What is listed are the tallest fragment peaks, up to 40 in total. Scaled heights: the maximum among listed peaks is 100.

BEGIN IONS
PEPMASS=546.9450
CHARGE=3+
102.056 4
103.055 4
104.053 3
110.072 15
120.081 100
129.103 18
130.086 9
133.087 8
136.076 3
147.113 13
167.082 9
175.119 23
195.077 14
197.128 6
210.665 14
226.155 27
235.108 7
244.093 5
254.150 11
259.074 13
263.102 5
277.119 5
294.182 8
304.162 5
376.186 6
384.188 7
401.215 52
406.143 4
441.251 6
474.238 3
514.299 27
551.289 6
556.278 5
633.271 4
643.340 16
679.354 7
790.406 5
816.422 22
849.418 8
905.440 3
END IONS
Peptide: MKVDLFDFELPER (near certain, 99%)
Modifications: none | Elemental formula: C75H115N17O22S | Monoisotopic mass: 1637.8123 Da | Share of listed intensity explained: 54% | Backbone bonds with an ion: 8 of 12 | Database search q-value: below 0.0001 | Source protein: S-adenosylmethionine:tRNA ribosyltransferase-isomerase (queA, O32054) | Position in protein: 1-13 | Taxon: Bacillus subtilis | Neutral mass: 1637.813 Da
Assignments: Imm-E 102.056, Imm-M 104.053, Imm-F 120.081, y1 175.119, int FD-CO 235.108, int FD 263.102, int FE 277.119, y2 304.162, int DLF 376.186, y3-NH3 384.188, y3 401.215, b4 474.238, y4 514.299, y5 643.340, y6 790.406, b7 849.418, y7 905.440

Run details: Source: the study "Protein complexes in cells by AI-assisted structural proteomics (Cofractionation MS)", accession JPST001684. The biological source of the sample is Bacillus subtilis subsp. subtilis str. 168. Experimental condition: strain: 168. Digestion of the proteins employed trypsin. Instrument of acquisition: Q Exactive.